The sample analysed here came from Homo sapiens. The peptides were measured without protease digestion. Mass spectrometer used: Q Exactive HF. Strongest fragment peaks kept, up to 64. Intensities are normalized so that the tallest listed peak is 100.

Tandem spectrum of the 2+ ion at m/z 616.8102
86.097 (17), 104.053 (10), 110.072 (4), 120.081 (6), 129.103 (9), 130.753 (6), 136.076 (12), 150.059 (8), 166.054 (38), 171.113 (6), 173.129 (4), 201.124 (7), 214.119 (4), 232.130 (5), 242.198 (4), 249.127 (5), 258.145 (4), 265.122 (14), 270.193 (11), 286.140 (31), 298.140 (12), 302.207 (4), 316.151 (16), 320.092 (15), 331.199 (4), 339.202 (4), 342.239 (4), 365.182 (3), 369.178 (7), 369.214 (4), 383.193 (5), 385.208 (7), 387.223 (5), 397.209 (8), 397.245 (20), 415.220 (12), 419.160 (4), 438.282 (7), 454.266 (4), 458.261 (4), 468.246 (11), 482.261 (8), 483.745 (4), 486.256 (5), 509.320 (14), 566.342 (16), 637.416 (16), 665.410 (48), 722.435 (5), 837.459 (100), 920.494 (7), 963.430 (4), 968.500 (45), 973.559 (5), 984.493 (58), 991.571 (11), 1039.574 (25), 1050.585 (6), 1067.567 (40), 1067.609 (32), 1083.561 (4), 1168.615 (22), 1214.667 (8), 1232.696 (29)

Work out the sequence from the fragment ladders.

The precursor has m/z 616.8102 and charge 2+, which gives a neutral mass of 1231.606 Da.

y ladder, starting at 19.018 for water plus a proton, read from the C-terminus:
y1 166.054: +147.036 = M(+15.99)
y2 265.122: +99.068 = V
y(n) 963.430: +698.308 = residues not identified by this step
Last y ion to whole peptide (MH+): 269.18 = tentatively L/I + R, order unknown

The b ladder begins at 1.007 (a proton) and is read from the N-terminus:
b2 270.193: +269.186 = tentatively L/I + R, order unknown
b4 438.282: +168.089 = tentatively A + P, order unknown
b5 509.320: +71.038 = A
b6 566.342: +57.022 = G
b7 665.410: +99.068 = V
b8 722.435: +57.025 = G
b9 837.459: +115.024 = D
b10 968.500: +131.041 = M
b11 1067.567: +99.067 = V
From the last b ion up to MH+ less water: 147.04 = M(+15.99)

Result: {269.186}{168.089}AGVGDMVM(ox), incomplete where a mass is shown.

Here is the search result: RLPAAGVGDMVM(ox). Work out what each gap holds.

RL accounts for the 269.186 gap (calc. 269.185).
PA accounts for the 168.089 gap (calc. 168.090).
The whole peptide comes to 1231.605 Da, against 1231.606 measured.

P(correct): 98%
Fragment matches: 86.097: immonium L/I | 104.053: immonium M | 166.054: y1 | 201.124: y2-CH4SO | 214.119: int. GVG | 242.198: a2 | 265.122: y2 | 270.193: b2 | 438.282: b4 | 509.320: b5 | 566.342: b6 | 637.416: a7 | 665.410: b7 | 722.435: b8 | 837.459: b9 | 963.430: y10 | 968.500: b10 | 1039.574: a11 | 1067.567: b11